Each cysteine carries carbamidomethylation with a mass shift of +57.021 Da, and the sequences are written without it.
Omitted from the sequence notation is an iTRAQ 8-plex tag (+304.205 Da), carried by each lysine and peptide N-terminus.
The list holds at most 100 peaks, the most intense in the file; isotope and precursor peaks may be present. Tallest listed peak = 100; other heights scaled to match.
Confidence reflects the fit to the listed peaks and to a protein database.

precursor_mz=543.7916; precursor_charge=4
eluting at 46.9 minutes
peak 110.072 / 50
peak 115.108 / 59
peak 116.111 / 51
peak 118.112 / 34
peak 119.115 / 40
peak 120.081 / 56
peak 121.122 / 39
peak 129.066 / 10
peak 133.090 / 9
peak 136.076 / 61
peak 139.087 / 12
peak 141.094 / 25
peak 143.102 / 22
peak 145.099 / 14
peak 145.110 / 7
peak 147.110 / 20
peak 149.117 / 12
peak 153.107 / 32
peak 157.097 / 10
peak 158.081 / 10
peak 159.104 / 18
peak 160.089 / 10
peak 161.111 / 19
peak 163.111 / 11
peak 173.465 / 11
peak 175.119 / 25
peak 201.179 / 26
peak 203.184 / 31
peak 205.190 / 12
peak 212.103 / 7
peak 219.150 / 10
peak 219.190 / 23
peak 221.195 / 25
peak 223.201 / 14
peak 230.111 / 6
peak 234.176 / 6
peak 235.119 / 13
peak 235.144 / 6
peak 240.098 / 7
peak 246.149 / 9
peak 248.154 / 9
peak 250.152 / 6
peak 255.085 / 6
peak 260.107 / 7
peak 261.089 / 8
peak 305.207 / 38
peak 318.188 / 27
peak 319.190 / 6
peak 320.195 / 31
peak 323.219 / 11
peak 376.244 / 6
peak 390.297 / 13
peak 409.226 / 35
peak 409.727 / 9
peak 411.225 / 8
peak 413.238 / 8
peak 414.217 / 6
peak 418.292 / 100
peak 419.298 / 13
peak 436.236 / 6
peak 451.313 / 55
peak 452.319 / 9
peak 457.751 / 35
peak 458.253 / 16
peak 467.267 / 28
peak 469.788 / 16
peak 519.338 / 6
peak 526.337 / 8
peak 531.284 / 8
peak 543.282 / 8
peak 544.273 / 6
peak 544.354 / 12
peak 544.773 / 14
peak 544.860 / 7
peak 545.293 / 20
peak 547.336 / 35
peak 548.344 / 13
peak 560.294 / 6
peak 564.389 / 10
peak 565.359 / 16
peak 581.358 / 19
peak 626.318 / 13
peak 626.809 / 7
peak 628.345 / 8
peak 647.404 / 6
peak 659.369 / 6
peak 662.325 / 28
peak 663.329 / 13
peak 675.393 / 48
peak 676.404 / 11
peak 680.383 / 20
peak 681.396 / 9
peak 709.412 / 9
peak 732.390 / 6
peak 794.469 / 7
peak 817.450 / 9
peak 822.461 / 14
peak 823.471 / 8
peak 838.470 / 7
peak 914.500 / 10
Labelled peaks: b1 418.292, imm. Y 136.076, tag reporter 115.108, y1 451.313, tag reporter 116.111, imm. H 110.072, b3 675.393, tag reporter 119.115, tag reporter 121.122, y4++ 409.226, y5++ 457.751, b2 547.336, tag reporter 118.112, y3 680.383, y2 565.359, y5++ iso1 458.253, b4 822.461, b1 iso1 419.298, b2 iso1 548.344, y8++ 626.318, a1 390.297, y5 914.500, y4 817.450, y1 iso1 452.319, y4++ iso1 409.727, b4 iso1 823.471, a4 794.469, a2 519.338, a3 647.404
Matches:
1. IEQFVYSSPHDNK (confidence 99%)
Calculated monoisotopic mass: 2171.1472 Da; Error: -4.6 ppm; Explained intensity: 46%; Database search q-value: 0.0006; Order taken from the database: Y6-S8

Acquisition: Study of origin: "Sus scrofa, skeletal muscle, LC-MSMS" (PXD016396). Sample species: Sus scrofa domesticus. Proteolysis: trypsin. Instrument: Orbitrap Fusion (fragmentation by HCD).